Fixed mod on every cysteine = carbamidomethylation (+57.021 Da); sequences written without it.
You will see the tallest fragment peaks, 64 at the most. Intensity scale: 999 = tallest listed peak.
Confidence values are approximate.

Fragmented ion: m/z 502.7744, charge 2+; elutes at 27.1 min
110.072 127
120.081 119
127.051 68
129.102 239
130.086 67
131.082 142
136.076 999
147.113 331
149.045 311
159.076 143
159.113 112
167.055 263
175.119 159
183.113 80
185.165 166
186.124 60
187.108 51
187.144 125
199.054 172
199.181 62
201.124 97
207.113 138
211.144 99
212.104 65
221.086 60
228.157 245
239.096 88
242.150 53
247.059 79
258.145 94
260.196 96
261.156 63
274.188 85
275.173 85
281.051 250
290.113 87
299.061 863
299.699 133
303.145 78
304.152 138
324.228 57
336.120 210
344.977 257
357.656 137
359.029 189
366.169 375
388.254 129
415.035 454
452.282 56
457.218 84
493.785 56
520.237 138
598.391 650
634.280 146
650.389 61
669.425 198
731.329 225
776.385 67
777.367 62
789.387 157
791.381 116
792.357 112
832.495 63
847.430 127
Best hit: GDYAPILQK
P(correct): 99%
Error: +0.4 ppm | Cleavages seen: 6 of 8 | Precursor neutral mass: 1003.534 Da
Ion assignments: y1-H2O at 129.102 | y1-NH3 at 130.086 | immonium Y at 136.076 | y1 at 147.113 | y2-NH3 at 258.145 | y2 at 275.173 | y5(2+) at 299.699 | internal-PIL at 324.228 | b3 at 336.120 | y3 at 388.254 | y5 at 598.391 | y6 at 669.425 | y7 at 832.495

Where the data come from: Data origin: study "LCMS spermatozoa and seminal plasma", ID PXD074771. Sample: Equus caballus. Proteins were digested with trypsin. The peptide ions were fragmented by HCD; the mass spectrometer was Q Exactive HF.